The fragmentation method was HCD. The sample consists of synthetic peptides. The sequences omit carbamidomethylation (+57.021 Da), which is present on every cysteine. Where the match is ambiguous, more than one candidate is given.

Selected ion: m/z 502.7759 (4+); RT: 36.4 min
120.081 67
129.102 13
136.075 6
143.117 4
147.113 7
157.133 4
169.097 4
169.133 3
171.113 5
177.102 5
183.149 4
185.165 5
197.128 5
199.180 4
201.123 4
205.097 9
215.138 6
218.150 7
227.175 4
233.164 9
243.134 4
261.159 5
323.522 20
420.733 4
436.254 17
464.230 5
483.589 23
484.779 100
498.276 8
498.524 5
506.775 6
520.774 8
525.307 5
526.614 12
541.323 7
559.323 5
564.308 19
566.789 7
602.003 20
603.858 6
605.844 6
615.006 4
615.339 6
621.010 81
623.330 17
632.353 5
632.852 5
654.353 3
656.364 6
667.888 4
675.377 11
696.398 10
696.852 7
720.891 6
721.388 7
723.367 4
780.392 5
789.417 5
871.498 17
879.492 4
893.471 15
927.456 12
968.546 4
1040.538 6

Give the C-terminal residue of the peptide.
Lysine (K).

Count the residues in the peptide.
Its length is 18 residues.

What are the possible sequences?
FGILHETELPPVTAREAK
Certainty: almost certain, 99%

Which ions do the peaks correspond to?
120.081 imm. F | 129.102 y1-H2O | 143.117 internal GI-CO | 147.113 y1 | 169.133 internal PV-CO | 171.113 internal GI | 177.102 a2 | 197.128 internal PV | 199.180 internal IL-CO | 201.123 y2-NH3 | 205.097 b2 | 215.138 internal EL-CO | 218.150 y2 | 227.175 internal IL | 243.134 internal EL | 323.522 y9+++ | 436.254 y8++ | 464.230 b8++ | 484.779 y9++ | 498.276 prec-H2O++++ | 498.524 prec-NH3++++ | 520.774 b9++ | 526.614 y14+++ | 541.323 y10++ | 564.308 y15+++ | 602.003 y16+++ | 605.844 y11++ | 621.010 y17+++ | 654.353 internal PVTARE | 656.364 y12++ | 675.377 y6 | 720.891 y13++ | 721.388 y13++ isotope | 789.417 y14++ | 871.498 y8 | 927.456 b8 | 968.546 y9 | 1040.538 b9